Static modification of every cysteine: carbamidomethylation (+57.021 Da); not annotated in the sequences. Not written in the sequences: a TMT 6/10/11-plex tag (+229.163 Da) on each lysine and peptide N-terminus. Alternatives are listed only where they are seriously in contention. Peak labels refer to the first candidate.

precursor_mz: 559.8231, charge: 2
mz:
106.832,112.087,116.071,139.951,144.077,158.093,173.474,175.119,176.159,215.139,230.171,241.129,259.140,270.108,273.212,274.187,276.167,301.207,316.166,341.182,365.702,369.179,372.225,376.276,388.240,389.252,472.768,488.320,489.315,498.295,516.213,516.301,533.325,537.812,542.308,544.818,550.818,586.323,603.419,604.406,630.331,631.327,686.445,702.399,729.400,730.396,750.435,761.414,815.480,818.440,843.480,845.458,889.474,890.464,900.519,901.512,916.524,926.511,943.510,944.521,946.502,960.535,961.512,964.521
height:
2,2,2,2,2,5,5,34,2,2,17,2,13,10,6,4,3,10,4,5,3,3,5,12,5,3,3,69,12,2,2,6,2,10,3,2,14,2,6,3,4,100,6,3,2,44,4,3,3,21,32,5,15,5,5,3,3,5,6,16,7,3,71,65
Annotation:
175.119 y1+
276.167 y2+
389.252 y3+
488.320 y4+
818.440 y7+
301.207 b1+
388.240 b2+
516.301 b3+
631.327 b4+
730.396 b5+
843.480 b6+
944.521 b7+
158.093 y1-NH3+
259.140 y2-NH3+
372.225 y3-NH3+
586.323 y5-NH3+
926.511 b7-H2O+
273.212 a1+
702.399 a5+
815.480 a6+
550.818 precursor-H2O++
215.139 LT internal
112.087 immonium R-NH3
230.171 tag ion
Peptide candidates: {"ASQDVLTR": "99%"}
Precursor mass error: +2.0 ppm
Intensity explained: 58%
Bonds covered: 7 of 7
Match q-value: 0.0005
Protein: peptidylprolyl isomerase (CHLRE_03g189800v5, A8IRU6)
Organism: Chlamydomonas reinhardtii
Observed mass: 1117.632 Da
Stretches of unproven order: none

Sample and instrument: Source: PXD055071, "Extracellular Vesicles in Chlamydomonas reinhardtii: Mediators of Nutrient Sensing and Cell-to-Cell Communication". The sample derives from Chlamydomonas reinhardtii. Digested with trypsin. Spectra were acquired by HCD fragmentation; the instrument was Orbitrap Fusion.